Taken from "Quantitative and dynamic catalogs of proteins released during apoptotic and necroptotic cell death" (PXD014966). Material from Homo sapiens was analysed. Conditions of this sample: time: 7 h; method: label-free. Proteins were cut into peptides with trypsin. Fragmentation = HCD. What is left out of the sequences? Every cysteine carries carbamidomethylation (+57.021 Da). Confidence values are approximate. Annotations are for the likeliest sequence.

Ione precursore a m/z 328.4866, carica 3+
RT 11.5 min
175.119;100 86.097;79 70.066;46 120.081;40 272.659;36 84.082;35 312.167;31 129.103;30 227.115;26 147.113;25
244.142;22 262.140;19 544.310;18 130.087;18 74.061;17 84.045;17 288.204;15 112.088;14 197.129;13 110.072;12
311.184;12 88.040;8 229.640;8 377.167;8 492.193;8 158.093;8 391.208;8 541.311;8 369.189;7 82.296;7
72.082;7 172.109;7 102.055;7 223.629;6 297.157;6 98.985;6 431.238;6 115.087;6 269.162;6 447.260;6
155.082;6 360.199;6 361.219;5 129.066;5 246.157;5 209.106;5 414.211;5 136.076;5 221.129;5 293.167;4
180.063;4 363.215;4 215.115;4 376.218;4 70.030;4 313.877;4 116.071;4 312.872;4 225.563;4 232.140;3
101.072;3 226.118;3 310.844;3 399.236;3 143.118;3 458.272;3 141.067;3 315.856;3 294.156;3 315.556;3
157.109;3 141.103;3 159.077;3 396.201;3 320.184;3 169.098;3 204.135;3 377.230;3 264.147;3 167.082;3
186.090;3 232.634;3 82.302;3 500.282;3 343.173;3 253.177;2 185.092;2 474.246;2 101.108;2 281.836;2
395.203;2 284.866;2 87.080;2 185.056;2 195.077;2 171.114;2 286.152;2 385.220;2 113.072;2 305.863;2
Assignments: 74.06 y1(2+); 84.08 Imm-K-17; 88.04 Imm-D; 101.11 Imm-K; 112.09 Imm-R-17; 120.08 Imm-F; 129.10 y1-18; 130.09 y1-17; 147.11 y1; 227.12 b2-17; 244.14 b2; 262.14 y2; 363.22 a3; 377.17 y3; 391.21 b3; 474.25 b4-18; 492.19 y4
Top candidate: SRFTDDDK
Match confidence: 99%
Precursor error: +2.4 ppm | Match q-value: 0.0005 | From protein: Rho GDP-dissociation inhibitor 1 (ARHGDIA, P52565) | Species: Homo sapiens | Observed mass: 982.438 Da | Order not shown by the fragments: S1-R2